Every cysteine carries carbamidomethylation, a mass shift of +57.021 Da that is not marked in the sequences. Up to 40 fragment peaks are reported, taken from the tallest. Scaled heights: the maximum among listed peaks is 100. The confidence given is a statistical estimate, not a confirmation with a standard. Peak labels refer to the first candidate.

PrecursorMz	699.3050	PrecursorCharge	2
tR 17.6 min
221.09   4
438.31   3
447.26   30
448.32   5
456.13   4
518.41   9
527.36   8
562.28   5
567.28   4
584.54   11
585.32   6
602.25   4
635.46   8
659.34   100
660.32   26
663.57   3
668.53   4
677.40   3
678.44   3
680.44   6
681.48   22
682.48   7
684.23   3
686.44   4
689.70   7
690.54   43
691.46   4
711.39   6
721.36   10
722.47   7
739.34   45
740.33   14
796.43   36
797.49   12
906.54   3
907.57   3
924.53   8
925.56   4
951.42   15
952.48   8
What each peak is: y4 447.26; y5 +D 562.28; y6 +P 659.34; y7 +H 796.43; y8 +Q 924.53; y9(2+) +E 527.36; y11(2+) +TD 635.46; b6 602.25; b7 +H 739.34; b9 +PD 951.42; y8-18 906.54; y9-18(2+) 518.41; b5-18 456.13; b7-18 721.36; a7 711.39; p-18(2+) 690.54; y4 M+1 448.32; y6 M+1 660.32; b7 M+1 740.33; y7 M+1 797.49; y8 M+1 925.56; b9 M+1 952.48
Leading candidate: AGTDEQHPDSQGR (confidence 0.99)
PTMs: none
Calculated monoisotopic mass: 1396.5967 Da
Intensity explained: 80%
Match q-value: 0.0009
Protein's organism: Mycobacterium tuberculosis
Measured neutral mass: 1396.595 Da
Termini: one end was not made by the enzyme

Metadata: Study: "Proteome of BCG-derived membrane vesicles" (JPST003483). Species of origin: Mycobacterium tuberculosis variant bovis BCG. Experimental condition: strain: BCG; material: membrane vesicles; extract: SDS-PAGE in-gel tryptic digest. Protein digestion was performed with trypsin. Instrument | LTQ Orbitrap Velos Pro. The fragment scans are low resolution (about ±0.5 m/z).